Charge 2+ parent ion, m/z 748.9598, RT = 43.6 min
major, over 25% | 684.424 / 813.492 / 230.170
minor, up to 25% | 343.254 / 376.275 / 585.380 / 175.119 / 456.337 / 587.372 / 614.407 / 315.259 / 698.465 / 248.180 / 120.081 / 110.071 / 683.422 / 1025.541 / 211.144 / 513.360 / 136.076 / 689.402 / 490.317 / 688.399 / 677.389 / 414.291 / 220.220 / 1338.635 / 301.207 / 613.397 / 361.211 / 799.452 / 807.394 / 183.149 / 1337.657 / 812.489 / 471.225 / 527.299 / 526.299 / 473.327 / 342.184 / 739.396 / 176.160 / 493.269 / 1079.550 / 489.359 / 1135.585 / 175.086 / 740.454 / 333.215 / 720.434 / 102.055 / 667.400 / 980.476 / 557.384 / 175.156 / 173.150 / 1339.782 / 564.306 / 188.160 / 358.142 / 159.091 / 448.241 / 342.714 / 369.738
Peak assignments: y1 +K[+229.1629] 376.28; y2 +N 490.32; y3 +P 587.37; y4 +P 684.42; y4(2+) 342.71; y5 +D 799.45; b1 +[+229.1629]-L 343.25; b2 +L 456.34; b3 +E 585.38; b4 +L 698.47; b5 +D 813.49; y4-NH3 667.40; a1 315.26; a3 557.38; immonium E 102.06; cleaved tag 230.17
Call: [+229.1629]-LLELDPPNK[+229.1629]
Estimated probability: 0.99
Formula: C63[13C]8H119N13[15N]2O19
Error: +2.3 ppm
Intensity explained: 68%
Bond coverage: 8 of 8

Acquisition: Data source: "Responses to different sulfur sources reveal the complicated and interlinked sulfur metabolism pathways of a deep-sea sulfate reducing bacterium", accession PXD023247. The analysed material came from Oceanidesulfovibrio marinus. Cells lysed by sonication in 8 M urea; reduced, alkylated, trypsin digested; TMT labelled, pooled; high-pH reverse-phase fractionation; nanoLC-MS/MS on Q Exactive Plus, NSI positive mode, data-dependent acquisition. Conditions of this sample: run type: fraction series; strain: CS1; material: cells. Digestion protease: trypsin. How were the spectra acquired? On Q Exactive Plus, using HCD.